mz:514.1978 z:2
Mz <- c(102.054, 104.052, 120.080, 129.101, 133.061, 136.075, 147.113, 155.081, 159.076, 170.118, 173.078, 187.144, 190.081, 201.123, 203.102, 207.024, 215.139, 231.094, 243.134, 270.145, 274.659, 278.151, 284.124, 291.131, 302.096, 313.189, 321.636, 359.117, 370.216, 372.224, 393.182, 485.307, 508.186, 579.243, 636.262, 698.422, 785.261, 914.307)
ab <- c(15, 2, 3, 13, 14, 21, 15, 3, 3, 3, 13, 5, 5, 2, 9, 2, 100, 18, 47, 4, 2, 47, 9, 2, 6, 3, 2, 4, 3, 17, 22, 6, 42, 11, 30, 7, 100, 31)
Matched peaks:
147.113: y1 +K
278.151: y2 +M
393.182: y3 +D
579.243: y5 +AN[Deamidated]
636.262: y6 +G
785.261: y7 +C[Methylthio]
914.307: y8 +E
243.134: b2 +LE
129.101: y1-H2O
215.139: a2
207.024: internal C[Methylthio]G
302.096: internal AN[Deamidated]D
359.117: internal GAN[Deamidated]D
102.054: imm. E
104.052: imm. M
Best hit: LEC[Methylthio]GAN[Deamidated]DMK (prob. 98%)
Modifications: methylthio (MMTS) blocking on C3 and deamidation on N6 | Formula: C39H66N10O16S3 | Precursor error: -1.0 ppm | Matched intensity: 69% | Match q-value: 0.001 | Protein: Uromodulin (UMOD, P07911) | Position in protein: 333-341 | Organism: Homo sapiens | Measured neutral mass: 1026.381 Da | Order not fixed by the main ion series: A5-N6

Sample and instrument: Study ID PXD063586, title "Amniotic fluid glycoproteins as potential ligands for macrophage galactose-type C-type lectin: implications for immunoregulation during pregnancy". The specimen is from Homo sapiens. The study tests whether human amniotic fluid glycoproteins bind the macrophage galactose-type C-type lectin (MGL, CLEC10A), a possible immunoregulatory route during pregnancy. Amniotic fluid proteins were isolated by MGL pull-down and by the GalNAc-binding lectins WFL and VVL, and identified by LC-MS/MS. MGL-isolated proteins were also separated by gel into fractions. Conditions of this sample: material: amniotic fluid. Proteins were cut into peptides with trypsin. Recorded on Orbitrap Exploris 480.